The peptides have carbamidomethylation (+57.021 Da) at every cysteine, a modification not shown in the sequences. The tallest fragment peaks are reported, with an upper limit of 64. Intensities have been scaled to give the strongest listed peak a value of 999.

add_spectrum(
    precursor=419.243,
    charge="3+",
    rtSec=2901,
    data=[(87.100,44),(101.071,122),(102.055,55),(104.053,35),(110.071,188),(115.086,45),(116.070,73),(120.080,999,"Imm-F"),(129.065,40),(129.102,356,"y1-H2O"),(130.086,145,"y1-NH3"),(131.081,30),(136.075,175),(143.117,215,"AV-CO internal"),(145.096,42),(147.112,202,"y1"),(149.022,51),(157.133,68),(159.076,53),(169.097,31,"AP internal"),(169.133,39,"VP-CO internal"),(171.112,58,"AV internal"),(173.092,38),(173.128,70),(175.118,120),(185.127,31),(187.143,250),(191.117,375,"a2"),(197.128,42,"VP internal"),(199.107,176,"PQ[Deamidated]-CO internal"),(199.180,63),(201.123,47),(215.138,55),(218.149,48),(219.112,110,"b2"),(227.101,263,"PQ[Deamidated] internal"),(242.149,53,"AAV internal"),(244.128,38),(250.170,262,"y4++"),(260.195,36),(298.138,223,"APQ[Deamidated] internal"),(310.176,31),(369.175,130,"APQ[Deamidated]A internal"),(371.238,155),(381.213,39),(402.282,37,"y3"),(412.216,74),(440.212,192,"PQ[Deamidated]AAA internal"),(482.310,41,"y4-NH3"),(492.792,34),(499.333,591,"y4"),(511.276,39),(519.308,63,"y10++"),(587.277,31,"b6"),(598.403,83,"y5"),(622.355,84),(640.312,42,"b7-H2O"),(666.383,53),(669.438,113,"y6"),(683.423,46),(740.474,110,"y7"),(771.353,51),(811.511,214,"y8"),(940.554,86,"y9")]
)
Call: FAPQ[Deamidated]AAAVPVRK (confidence 99%)
PTMs: deamidation on Q4; Chemical formula: C58H94N16O15; Calculated monoisotopic mass: 1254.7085 Da; Explained intensity: 69%; Bonds covered: 9 of 11; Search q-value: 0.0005; Neutral mass: 1254.707 Da

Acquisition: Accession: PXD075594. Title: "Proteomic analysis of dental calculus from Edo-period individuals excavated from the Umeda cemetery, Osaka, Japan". Protease used: trypsin. MS2 spectra: HCD, acquired on Q Exactive Plus.